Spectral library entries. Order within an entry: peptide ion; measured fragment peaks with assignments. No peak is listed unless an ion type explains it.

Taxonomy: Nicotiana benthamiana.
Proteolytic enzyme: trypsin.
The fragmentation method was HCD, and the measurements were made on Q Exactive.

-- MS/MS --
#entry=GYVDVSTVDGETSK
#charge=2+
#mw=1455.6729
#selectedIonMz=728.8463
peak       m/e        Height     ion
1          187.11     7.0        internal VS
2          193.10     53.6       a2
3          215.10     10.3       internal VD
4          221.09     54.5       b2
5          320.16     12.1       b3
6          335.19     13.5       y3
7          378.16     4.8        internal YVD
8          407.19     7.5        a4
9          435.19     25.4       b4
10         506.26     6.8        a5
11         521.26     26.5       y5
12         534.26     7.2        b5
13         636.28     24.6       y6
14         719.83     41.6       precursor-18^2+
15         735.35     16.6       y7
16         836.40     28.4       y8
17         905.42     11.1       y9-18
18         923.43     100.0      y9
19         1022.50    26.1       y10
20         1137.53    57.0       y11
21         1236.60    16.4       y12
Assignment confidence: 99%

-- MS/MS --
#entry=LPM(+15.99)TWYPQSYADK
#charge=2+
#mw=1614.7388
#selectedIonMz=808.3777
peak       m/e        Height     ion
1          183.15     31.7       a2
2          211.14     21.5       b2
3          262.14     17.6       y2
4          328.13     15.9       internal PM(+15.99)T-18
5          346.14     17.5       internal PM(+15.99)T
6          496.24     27.3       y4
7          583.27     22.8       y5
8          662.28     21.1       internal PQSYAD
9          719.84     33.5       y12-64^2+
10         742.83     23.0       y12-18^2+
11         751.83     69.8       y12^2+
12         776.38     27.3       precursor-64^2+
13         790.38     37.5       y7-18
14         799.37     21.5       precursor-18^2+
15         971.44     100.0      y8
16         1157.53    35.3       y9
17         1258.58    52.3       y10
18         1341.61    20.5       y11-64
19         1405.61    26.1       y11
Assignment confidence: 99%

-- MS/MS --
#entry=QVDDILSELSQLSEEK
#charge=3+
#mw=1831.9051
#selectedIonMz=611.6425
peak       m/e        Height     ion
1          173.13     7.7        internal LS-28
2          183.11     20.1       internal LS-18
3          189.09     7.1        internal SE-28
4          199.07     11.4       internal SE-18
5          199.18     17.8       internal IL-28
6          200.14     8.6        a2
7          201.12     17.6       internal LS
8          216.10     16.6       internal SQ
9          217.08     21.2       internal SE
10         227.17     12.1       internal IL
11         258.14     12.4       y2-18
12         276.15     13.2       y2
13         329.18     6.8        internal LSQ
14         344.14     11.6       internal DDI
15         387.19     9.2        y3-18
16         440.18     13.7       b4-18
17         441.16     17.6       b4-17
18         458.19     15.3       b4
19         492.23     48.4       y4
20         543.27     6.8        a5
21         553.26     21.2       b5-18
22         571.27     29.0       b5
23         605.31     34.6       y5
24         684.35     14.2       b6
25         716.35     12.9       y6-17
26         733.37     19.9       y6
27         753.38     13.1       b7-18
28         802.40     6.8        y7-18
29         820.40     100.0      y7
30         882.42     16.3       b8-18
31         900.43     13.0       b8
32         915.47     8.2        y8-18
33         933.48     29.5       y8
34         1062.53    11.6       y9
35         1149.56    15.7       y10
Assignment confidence: 99%